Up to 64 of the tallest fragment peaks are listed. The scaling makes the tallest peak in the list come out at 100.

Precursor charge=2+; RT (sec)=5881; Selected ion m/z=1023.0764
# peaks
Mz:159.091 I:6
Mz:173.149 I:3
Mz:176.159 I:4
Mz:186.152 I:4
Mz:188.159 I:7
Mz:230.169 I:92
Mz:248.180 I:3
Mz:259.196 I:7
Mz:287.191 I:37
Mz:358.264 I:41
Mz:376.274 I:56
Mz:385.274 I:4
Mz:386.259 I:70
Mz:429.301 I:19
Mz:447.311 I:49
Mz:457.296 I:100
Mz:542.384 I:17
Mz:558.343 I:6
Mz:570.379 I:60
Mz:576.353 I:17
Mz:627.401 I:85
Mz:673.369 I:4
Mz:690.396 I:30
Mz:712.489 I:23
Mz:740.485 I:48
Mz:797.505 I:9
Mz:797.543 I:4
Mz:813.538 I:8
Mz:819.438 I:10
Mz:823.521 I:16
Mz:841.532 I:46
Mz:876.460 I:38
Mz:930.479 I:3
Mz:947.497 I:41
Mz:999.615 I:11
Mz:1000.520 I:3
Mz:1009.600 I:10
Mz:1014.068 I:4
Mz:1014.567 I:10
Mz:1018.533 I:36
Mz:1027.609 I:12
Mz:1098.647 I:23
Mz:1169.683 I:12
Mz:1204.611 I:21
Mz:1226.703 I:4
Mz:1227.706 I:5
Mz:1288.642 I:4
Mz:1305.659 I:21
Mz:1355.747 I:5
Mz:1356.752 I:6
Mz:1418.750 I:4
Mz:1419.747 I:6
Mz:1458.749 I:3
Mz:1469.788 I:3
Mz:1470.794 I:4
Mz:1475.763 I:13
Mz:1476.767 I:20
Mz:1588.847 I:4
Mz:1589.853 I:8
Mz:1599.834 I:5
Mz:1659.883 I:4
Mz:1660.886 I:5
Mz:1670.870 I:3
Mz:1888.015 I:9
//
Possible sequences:
1) (tmt)-GVALGLTWAAGENEAK(tmt) (prob. 99%)
Modified residues: a TMT 6/10/11-plex tag on the N-terminus and a TMT 6/10/11-plex tag on K16 | Monoisotopic mass: 2044.1359 Da | Error: +1.2 ppm | Share of listed intensity explained: 95% | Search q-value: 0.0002 | Neutral mass: 2044.138 Da | Residues whose order the peaks leave open: none
Fragment assignments:
immonium W: 159.091
whole tag: 230.169
a1: 259.196
b1: 287.191
a2: 358.264
y1: 376.274
b2: 386.259
a3: 429.301
y2: 447.311
b3: 457.296
a4: 542.384
y3-H2O: 558.343
b4: 570.379
y3: 576.353
b5: 627.401
y4-NH3: 673.369
y4: 690.396
a6: 712.489
b6: 740.485
a7: 813.538
y5: 819.438
b7-H2O: 823.521
b7: 841.532
y6: 876.460
y7: 947.497
a8: 999.615
y8-H2O: 1000.520
b8-H2O: 1009.600
p-H2O(2+): 1014.068
p-NH3(2+): 1014.567
y8: 1018.533
b8: 1027.609
b9: 1098.647
b10: 1169.683
y9: 1204.611
b11: 1226.703
y10-NH3: 1288.642
y10: 1305.659
b12: 1355.747
b12 M+1: 1356.752
y11: 1418.750
y11 M+1: 1419.747
y12-NH3: 1458.749
b13: 1469.788
b13 M+1: 1470.794
y12: 1475.763
y12 M+1: 1476.767
y13: 1588.847
y13 M+1: 1589.853
y14: 1659.883
y14 M+1: 1660.886

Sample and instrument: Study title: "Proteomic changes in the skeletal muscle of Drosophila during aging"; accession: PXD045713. The sample under study is from Drosophila melanogaster. Experimental condition: run type: fraction series; strain: w1118; material: thorax (skeletal muscle), male; mixed conditions: age 1 week and 8 weeks; fraction: 2. Digestion of the proteins employed trypsin. Run on Orbitrap Fusion, fragmented with HCD.